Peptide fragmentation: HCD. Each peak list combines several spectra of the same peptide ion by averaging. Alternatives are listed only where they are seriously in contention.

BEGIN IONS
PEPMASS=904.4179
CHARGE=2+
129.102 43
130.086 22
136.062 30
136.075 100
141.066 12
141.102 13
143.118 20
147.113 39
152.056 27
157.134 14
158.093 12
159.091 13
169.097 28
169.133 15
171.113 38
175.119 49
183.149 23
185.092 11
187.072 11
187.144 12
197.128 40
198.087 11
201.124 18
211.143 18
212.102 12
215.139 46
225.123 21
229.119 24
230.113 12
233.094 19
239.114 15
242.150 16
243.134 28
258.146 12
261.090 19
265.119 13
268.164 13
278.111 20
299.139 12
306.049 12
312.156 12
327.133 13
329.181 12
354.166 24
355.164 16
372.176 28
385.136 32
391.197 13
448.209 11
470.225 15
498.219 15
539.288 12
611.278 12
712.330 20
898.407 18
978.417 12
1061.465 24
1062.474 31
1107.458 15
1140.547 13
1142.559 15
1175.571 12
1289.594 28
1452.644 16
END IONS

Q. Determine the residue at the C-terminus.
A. The residue is arginine (R).

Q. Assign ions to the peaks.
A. {"175.119": "y1+ +R", "448.209": "y4+ +ESG", "611.278": "y5+ +Y", "712.330": "y6+ +T", "898.407": "y7+ +W", "1061.465": "y8+ +Y", "1289.594": "y10+ +N[Deamidated]L", "1452.644": "y11+ +Y", "171.113": "b2+ +VA", "242.150": "b3+ +A", "158.093": "y1-NH3+", "143.118": "a2+", "136.075": "Y immonium", "159.091": "W immonium", "1062.474": "y8+ iso1"}

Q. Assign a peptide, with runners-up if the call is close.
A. {"VAANYN[Deamidated]LYWTYESGR": "99%"}

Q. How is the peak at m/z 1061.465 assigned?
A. Ion: y8+. m/z: 1061.465. Corresponds to the last 8 residues (YWTYESGR), charge 1+.

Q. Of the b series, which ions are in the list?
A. b2 and b3.

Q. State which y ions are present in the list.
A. y1, y4, y5, y6, y7, y8, y10 and y11.